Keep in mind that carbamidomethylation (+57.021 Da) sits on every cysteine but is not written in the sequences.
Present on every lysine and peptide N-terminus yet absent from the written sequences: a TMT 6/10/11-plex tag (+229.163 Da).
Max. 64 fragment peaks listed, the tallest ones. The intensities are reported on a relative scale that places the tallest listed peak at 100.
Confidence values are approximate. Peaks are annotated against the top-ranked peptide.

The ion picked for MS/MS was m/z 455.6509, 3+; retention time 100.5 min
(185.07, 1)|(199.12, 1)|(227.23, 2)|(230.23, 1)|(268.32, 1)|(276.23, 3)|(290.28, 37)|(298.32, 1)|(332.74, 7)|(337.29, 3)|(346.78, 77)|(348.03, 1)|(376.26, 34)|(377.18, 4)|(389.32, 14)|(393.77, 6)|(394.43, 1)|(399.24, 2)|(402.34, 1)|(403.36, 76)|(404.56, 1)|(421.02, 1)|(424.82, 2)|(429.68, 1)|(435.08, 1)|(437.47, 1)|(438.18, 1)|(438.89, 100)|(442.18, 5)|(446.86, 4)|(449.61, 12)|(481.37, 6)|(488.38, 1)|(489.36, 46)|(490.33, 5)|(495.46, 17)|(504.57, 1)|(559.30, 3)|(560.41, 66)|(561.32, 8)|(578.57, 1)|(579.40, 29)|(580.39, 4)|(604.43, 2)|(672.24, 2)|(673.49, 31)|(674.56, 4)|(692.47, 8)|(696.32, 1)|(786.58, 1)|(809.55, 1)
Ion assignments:
m/z 376.26: y1 +K
m/z 489.36: y2 +L
m/z 560.41: y3 +A
m/z 673.49: y4 +L
m/z 337.29: y4 2+
m/z 393.77: y5 2+ +L
m/z 442.18: b2 +VI
m/z 579.40: b3 +H
m/z 290.28: b3 2+
m/z 692.47: b4 +L
m/z 346.78: b4 2+
m/z 403.36: b5 2+ +L
m/z 438.89: b6 2+ +A
m/z 495.46: b7 2+ +L
m/z 449.61: parent-H2O 3+
m/z 377.18: y1 iso1
m/z 490.33: y2 iso1
m/z 561.32: y3 iso1
m/z 580.39: b3 iso1
m/z 674.56: y4 iso1
Candidate: VIHLLALK
How sure: near certain, 99%
Modifications: only the fixed ones; Calculated monoisotopic mass: 1363.9321 Da; Explained intensity: 89%; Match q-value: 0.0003; From protein: RNA polymerase II elongation factor ELL2 (ELL2, O00472); Location: 210-217; Organism: Homo sapiens; Observed mass: 1363.931 Da

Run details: The sample derives from Homo sapiens. Conditions of this sample: fraction: 18. Cleaved with trypsin. Mass spectrometer Orbitrap Fusion Lumos, fragmentation CID. Fragments were measured at unit resolution, so match them within 0.5 m/z.